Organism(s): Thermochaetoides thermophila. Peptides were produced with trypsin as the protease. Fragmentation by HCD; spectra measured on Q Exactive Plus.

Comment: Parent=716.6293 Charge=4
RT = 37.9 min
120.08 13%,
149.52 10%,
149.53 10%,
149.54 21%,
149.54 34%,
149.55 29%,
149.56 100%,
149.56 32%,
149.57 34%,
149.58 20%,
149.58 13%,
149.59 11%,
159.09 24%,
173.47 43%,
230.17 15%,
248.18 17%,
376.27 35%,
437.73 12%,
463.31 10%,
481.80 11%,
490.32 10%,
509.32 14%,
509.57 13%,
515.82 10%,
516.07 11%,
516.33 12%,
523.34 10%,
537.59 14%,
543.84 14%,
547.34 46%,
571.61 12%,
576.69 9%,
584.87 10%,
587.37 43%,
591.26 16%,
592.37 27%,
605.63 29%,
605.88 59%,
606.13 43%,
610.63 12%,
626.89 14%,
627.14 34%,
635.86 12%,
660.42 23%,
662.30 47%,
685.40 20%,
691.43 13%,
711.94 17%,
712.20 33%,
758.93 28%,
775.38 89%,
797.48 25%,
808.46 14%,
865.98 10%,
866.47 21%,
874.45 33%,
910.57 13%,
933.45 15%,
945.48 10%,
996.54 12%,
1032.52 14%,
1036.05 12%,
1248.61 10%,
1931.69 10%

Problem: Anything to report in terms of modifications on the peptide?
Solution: Yes, modified as follows: a TMT 6/10/11-plex tag on the N-terminus, carbamidomethylation on C15 and a TMT 6/10/11-plex tag on K22.

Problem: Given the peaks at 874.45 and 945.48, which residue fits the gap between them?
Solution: For a gap of 71.03, the match is alanine (A), with residue mass 71.04.

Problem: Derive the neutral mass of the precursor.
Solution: The m/z less the proton mass (1.00728), all multiplied by 4, is 2862.488 Da.

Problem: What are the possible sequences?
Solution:
- [+229.1629]-DMDALVASTDVFVTC[+57.0215]VLHIGNK[+229.1629] - high, 99%

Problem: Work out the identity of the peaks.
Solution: {"120.08": "imm. F", "230.17": "cleaved tag", "376.27": "y1", "490.32": "y2", "547.34": "y3", "591.26": "b3", "635.86": "y9(2+)", "660.42": "y4", "662.30": "b4", "685.40": "y10(2+)", "758.93": "y11(2+)", "775.38": "b5", "797.48": "y5", "808.46": "y12(2+)", "865.98": "y13(2+)", "866.47": "y13(2+)+i", "874.45": "b6", "910.57": "y6", "945.48": "b7", "1032.52": "b8", "1036.05": "y17-H2O(2+)", "1248.61": "b10"}

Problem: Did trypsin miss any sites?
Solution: Count: 0.